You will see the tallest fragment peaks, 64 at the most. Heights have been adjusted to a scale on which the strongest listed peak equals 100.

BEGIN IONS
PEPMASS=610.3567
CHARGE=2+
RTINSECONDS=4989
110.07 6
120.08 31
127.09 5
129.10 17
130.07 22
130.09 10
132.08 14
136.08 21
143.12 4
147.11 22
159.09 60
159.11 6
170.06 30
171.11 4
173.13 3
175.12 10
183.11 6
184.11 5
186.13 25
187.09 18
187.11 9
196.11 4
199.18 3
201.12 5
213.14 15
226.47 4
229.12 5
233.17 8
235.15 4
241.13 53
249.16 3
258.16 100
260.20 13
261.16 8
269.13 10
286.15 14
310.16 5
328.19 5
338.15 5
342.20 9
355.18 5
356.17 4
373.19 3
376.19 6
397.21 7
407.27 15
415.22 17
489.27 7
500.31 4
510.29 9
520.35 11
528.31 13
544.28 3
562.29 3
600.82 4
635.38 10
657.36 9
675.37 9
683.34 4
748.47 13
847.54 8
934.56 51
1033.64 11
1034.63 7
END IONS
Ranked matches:
  WVSVLDLFIK, tentative, 50%
  WVSVIDLFIK, tentative, 50%
I/L variants: identical fragment masses.
Interpreted peaks under the best match: {"y1": 147.11, "y2": 260.20, "y3": 407.27, "y4": 520.35, "y5": 635.38, "y6": 748.47, "y7": 847.54, "y8": 934.56, "y9": 1033.64, "b2": 286.15, "b3": 373.19, "y1-H2O": 129.10, "y1-NH3": 130.09, "b3-H2O": 355.18, "a2": 258.16, "VS-CO internal": 159.11, "VS internal": 187.11, "LD-CO internal": 201.12, "LD internal": 229.12, "LF-CO internal": 233.17, "LF internal": 261.16, "VLD internal": 328.19, "LDL internal": 342.20, "DLF internal": 376.19, "SVLD internal": 415.22, "LDLF internal": 489.27, "imm. F": 120.08, "imm. W": 159.09}

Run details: Digestion enzyme: trypsin. Note that fragmentation was by HCD.